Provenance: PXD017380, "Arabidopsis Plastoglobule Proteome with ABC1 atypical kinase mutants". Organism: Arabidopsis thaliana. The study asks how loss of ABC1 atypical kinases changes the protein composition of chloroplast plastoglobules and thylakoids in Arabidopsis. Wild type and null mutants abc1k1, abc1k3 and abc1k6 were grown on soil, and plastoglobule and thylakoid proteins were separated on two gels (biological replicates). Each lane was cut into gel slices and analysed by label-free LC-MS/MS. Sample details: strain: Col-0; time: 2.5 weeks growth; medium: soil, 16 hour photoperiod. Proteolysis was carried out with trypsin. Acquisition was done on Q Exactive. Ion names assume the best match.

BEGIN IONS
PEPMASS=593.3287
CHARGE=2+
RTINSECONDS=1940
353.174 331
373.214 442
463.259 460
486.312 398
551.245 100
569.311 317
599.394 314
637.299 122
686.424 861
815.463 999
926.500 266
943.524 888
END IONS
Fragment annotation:
373.214  y3
486.312  y4
599.394  y5
686.424  y6
815.463  y7
943.524  y8
926.500  y8-NH3
463.259  y8-H2O²⁺
Best match: EIQESLLTPR (99%)
Formula: C51H88N14O18; Calculated mass: 1184.6401 Da; Intensity explained: 84%; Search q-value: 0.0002; Protein: Magnesium-protoporphyrin IX monomethyl ester [oxidative] cyclase, chloroplastic (CRD1, Q9M591); Protein positions: 60-69; Neutral mass: 1184.643 Da; Stretches of unproven order: E1-I2, T8-R10